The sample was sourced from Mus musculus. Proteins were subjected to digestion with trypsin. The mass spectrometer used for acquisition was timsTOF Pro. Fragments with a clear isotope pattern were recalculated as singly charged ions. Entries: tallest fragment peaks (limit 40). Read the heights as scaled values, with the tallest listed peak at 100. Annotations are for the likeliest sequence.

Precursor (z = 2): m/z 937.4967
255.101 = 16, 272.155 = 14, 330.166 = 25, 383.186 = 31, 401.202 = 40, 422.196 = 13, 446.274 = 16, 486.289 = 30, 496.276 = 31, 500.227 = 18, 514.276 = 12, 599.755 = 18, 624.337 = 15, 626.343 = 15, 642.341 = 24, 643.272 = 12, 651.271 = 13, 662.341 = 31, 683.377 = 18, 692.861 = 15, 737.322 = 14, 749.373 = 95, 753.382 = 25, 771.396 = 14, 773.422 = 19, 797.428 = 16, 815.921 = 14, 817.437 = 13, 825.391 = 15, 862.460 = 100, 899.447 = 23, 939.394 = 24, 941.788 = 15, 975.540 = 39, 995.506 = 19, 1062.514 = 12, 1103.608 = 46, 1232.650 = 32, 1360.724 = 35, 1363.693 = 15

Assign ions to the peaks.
{"y4": 446.274, "y6 +SE": 662.341, "y7 +S": 749.373, "y8 +L": 862.460, "y9 +L": 975.540, "y10 +Q": 1103.608, "y11 +E": 1232.650, "y12 +Q": 1360.724, "b3 +EIS": 330.166, "b4 +A": 401.202, "b6 +LQ": 642.341, "b7 +E": 771.396, "b8 +Q": 899.447, "b4-H2O": 383.186, "b5-H2O": 496.276, "b6-H2O": 624.337, "b7-H2O": 753.382, "b9-NH3": 995.506}

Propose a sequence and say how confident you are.
EISALQEQLLSSEATVR
Match confidence: confident, 99%

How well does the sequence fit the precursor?
Theoretical m/z = 937.4969, thus error = -0.2 ppm.

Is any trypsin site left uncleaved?
Missed sites: 0.

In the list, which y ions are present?
y4, y6, y7, y8, y9, y10, y11 and y12.

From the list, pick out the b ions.
b3, b4, b6, b7 and b8.